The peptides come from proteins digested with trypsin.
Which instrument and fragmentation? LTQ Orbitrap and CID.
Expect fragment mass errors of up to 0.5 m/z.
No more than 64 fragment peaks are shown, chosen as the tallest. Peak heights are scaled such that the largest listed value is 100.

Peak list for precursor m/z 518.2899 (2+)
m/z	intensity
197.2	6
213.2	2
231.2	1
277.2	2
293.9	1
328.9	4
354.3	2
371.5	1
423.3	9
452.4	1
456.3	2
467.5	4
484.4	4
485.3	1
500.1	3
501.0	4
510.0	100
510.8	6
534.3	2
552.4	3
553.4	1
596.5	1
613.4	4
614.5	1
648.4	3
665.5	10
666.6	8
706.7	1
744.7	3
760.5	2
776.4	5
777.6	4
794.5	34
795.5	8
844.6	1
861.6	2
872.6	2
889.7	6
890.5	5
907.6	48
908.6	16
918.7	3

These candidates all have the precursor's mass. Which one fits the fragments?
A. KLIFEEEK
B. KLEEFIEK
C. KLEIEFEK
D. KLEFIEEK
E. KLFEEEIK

Pick C, KLEIEFEK.

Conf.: 99%
Marked peaks: 907.6 is y7, 794.5 is y6, 908.6 is y7+i, 665.5 is y5, 423.3 is y3, 795.5 is y6+i, 776.4 is y6-18, 484.4 is b4, 613.4 is b5, 467.5 is b4-17, 648.4 is y5-17, 552.4 is y4, 354.3 is b3-17, 760.5 is b6, 614.5 is b5+i, 485.3 is b4+i